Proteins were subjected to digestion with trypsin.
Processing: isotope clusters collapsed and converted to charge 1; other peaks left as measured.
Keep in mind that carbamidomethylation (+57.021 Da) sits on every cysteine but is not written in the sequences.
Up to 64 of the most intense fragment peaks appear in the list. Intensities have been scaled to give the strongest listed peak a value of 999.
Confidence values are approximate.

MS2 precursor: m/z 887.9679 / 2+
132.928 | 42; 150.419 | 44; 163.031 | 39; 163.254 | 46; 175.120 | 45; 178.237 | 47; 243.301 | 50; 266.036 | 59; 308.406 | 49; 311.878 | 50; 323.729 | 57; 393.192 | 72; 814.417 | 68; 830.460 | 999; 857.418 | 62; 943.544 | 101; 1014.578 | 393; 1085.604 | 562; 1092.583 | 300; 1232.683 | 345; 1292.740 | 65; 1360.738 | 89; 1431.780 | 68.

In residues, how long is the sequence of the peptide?
18 amino acid residues.

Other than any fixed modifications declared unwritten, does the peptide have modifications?
None to report.

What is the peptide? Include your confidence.
AGGGTAQFAAIPLNLMSR
Estimated confidence: firm
Next best: n/a

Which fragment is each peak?
175.120 (y1), 393.192 (y3), 830.460 (y7), 943.544 (y8), 1014.578 (y9), 1085.604 (y10), 1232.683 (y11), 1360.738 (y12), 1431.780 (y13)

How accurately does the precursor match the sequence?
Calc. m/z 887.9671, error +0.9 ppm.